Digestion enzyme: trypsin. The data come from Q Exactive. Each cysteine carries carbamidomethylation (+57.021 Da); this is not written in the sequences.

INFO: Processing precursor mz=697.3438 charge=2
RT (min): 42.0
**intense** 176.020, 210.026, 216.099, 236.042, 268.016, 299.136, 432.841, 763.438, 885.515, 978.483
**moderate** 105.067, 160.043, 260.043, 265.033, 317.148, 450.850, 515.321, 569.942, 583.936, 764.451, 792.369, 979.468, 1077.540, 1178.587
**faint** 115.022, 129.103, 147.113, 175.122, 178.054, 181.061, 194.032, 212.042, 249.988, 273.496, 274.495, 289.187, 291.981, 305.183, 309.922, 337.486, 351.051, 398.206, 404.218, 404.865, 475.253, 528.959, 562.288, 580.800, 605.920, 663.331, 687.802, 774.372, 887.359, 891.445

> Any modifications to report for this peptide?
Negative.

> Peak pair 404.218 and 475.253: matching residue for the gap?
A gap of 71.035 fits alanine (A), residue mass 71.037.

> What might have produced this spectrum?
SQTVSVETSADAAK [0.99]

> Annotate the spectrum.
[(147.11, "y1+"), (289.19, "y3+"), (404.22, "y4+"), (475.25, "y5+"), (562.29, "y6+"), (663.33, "y7+"), (792.37, "y8+"), (891.45, "y9+"), (978.48, "y10+"), (1077.54, "y11+"), (1178.59, "y12+"), (216.10, "b2+"), (317.15, "b3+"), (129.10, "y1-H2O+"), (774.37, "y8-H2O+"), (580.80, "y12-H2O++"), (299.14, "b3-H2O+"), (398.21, "b4-H2O+")]

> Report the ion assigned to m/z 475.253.
The signal at m/z 475.253 corresponds to y5+, namely the last 5 residues (ADAAK), charge 1+.